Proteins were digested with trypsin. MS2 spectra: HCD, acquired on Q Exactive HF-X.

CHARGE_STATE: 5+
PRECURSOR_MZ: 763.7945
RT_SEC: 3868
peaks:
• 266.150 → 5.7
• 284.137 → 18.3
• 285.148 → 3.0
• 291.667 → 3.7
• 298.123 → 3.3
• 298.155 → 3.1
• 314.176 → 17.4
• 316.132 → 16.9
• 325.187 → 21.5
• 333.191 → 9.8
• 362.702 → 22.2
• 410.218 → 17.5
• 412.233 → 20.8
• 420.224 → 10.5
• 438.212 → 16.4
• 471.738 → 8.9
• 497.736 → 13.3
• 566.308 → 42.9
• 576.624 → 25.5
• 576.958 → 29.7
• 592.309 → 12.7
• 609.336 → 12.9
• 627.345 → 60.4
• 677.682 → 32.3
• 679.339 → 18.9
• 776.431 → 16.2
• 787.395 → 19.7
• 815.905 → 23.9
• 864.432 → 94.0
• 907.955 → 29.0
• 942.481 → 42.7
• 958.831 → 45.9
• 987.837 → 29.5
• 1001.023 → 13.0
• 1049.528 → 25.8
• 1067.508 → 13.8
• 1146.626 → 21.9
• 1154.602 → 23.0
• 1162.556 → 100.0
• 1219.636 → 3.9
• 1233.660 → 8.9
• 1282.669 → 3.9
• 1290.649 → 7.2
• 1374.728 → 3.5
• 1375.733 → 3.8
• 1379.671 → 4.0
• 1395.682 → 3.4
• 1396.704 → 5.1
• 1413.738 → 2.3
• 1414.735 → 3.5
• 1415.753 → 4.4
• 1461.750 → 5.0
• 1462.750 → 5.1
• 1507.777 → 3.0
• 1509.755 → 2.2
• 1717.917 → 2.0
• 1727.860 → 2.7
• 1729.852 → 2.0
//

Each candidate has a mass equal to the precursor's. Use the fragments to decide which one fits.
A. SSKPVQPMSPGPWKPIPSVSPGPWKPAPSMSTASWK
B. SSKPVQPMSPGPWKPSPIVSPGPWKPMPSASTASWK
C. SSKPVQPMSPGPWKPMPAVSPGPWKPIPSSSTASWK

Result: A, SSKPVQPMSPGPWKPIPSVSPGPWKPAPSMSTASWK. Matched ions (b and y): 25 for A, 22 for B and 12 for C.

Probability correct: 0.99
Marked peaks: internal-PAP at 266.150 | internal-PW at 284.137 | internal-PMS-H2O at 298.123 | b6²⁺ at 314.176 | internal-PMS at 316.132 | internal-PVQ at 325.187 | y2 at 333.191 | b7²⁺ at 362.702 | internal-PWK at 412.233 | y3 at 420.224 | internal-PGPW at 438.212 | b9²⁺ at 471.738 | y9²⁺ at 497.736 | internal-PGPWK at 566.308 | y16³⁺ at 576.624 | y16³⁺ M+1 at 576.958 | y5 at 592.309 | b6-H2O at 609.336 | b6 at 627.345 | y6 at 679.339 | y14²⁺ at 787.395 | y15²⁺ at 815.905 | y16²⁺ at 864.432 | y17²⁺ at 907.955 | b9 at 942.481 | b19²⁺ at 1001.023 | y20²⁺ at 1049.528 | y22²⁺ at 1154.602 | y11 at 1162.556 | y12 at 1290.649 | b26²⁺ at 1375.733 | b13 at 1379.671 | b14 at 1507.777 | b16 at 1717.917 | y16 at 1727.860